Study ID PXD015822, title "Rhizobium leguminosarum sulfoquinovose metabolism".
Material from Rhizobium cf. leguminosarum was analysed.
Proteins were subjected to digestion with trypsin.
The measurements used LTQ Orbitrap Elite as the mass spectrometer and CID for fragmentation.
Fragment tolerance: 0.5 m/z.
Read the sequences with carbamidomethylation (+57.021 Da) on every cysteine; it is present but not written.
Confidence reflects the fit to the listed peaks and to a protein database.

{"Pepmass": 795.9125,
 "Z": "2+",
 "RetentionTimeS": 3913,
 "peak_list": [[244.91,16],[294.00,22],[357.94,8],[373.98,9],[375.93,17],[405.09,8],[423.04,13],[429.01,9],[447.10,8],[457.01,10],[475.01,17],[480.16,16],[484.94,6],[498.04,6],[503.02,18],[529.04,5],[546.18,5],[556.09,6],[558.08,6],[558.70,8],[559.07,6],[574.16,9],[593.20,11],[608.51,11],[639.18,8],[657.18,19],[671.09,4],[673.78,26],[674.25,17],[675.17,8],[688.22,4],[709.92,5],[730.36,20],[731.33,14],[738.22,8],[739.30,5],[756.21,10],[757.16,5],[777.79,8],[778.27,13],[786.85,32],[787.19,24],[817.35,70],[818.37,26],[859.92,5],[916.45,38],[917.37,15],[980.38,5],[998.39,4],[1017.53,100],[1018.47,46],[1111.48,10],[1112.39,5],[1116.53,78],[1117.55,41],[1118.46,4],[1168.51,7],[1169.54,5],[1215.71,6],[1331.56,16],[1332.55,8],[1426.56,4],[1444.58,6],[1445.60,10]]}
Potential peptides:
1) EDMVVTVSHLGYIK | near certain, 99%
Molecular formula: C71H115N17O22S | Monoisotopic mass: 1589.8123 Da | Mass error: -1.2 ppm
Peak labels: b2 (244.91); b3-H2O (357.94); b3 (375.93); y3-H2O (405.09); y3 (423.04); a4 (447.10); b4-H2O (457.01); b4 (475.01); y4 (480.16); a5 (546.18); b5-H2O (556.09); y10 2+ (558.70); b5 (574.16); y5 (593.20); y11 2+ (608.51); b6-H2O (657.18); y12 2+ (673.78); b6 (675.17); y6 (730.36); b7-H2O (756.21); b7-H2O isotope (757.16); precursor-H2O 2+ (786.85); y7 (817.35); y7 isotope (818.37); y8 (916.45); y8 isotope (917.37); b9-H2O (980.38); b9 (998.39); y9 (1017.53); y9 isotope (1018.47); b10 (1111.48); b10 isotope (1112.39); y10 (1116.53); y10 isotope (1117.55); b11 (1168.51); b11 isotope (1169.54); y11 (1215.71); b12 (1331.56); b12 isotope (1332.55); b13-H2O (1426.56); b13 (1444.58)